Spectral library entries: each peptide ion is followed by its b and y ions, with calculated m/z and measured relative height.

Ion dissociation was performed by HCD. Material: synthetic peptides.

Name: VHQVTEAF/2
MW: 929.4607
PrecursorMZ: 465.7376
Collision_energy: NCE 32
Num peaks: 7
166.086 100 y1
237.135 20 b2
365.193 36 b3
464.262 15 b4
565.309 6 b5
694.341 14 y6
765.389 8 b7

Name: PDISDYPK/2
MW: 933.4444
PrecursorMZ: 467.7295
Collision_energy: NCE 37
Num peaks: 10
147.113 17 y1
213.087 54 b2
244.166 100 y2
326.171 6 b3
407.229 20 y3
522.256 4 y4
528.230 10 b5
609.288 14 y5
722.372 10 y6
837.399 13 y7

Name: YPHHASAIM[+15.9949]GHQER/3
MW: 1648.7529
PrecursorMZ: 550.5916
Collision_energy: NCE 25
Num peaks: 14
261.123 22 b2
382.677 11 b7++
387.172 22 y6++
398.182 22 b3
432.220 11 y3
439.219 22 b8++
512.737 22 b9++
522.748 22 y9++
558.267 67 y10++
626.300 44 y5
626.796 100 y11++
695.326 78 y12++
764.347 11 b7
773.336 22 y6